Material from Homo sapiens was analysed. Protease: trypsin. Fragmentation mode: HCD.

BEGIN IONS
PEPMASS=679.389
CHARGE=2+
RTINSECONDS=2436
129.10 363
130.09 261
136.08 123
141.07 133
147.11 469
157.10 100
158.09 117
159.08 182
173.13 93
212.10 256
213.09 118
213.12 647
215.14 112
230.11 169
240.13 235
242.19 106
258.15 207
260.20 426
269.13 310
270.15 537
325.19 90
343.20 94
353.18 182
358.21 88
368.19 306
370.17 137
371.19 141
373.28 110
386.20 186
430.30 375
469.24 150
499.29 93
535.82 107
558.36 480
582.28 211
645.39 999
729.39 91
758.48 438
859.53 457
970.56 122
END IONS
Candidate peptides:
#1 [+42.0106]-AVGTQTLSGAGLLK - secure
Elemental formula: C59H104N16O20
Cleavages seen: 11 of 13
Protein's organism: Homo sapiens
Residues the ladder does not order: A1-V2, G9-A10
Fragment matches: 147.11 (y(1)), 260.20 (y(2)), 373.28 (y(3)), 430.30 (y(4)), 558.36 (y(6)), 645.39 (y(7)), 758.48 (y(8)), 859.53 (y(9)), 213.12 (b(2)), 270.15 (b(3)), 371.19 (b(4)), 129.10 (y(1)-H2O), 130.09 (y(1)-NH3), 242.19 (y(2)-H2O), 970.56 (y(10)-NH3), 535.82 (y(11)-H2O^2+), 353.18 (b(4)-H2O), 582.28 (b(6)-H2O), 343.20 (a(4)), 141.07 (GT-H2O internal), 157.10 (VG internal), 159.08 (GT internal), 212.10 (TQ-H2O internal), 215.14 (TL internal), 230.11 (TQ internal), 240.13 (VGT-H2O internal), 258.15 (VGT internal), 386.20 (VGTQ internal)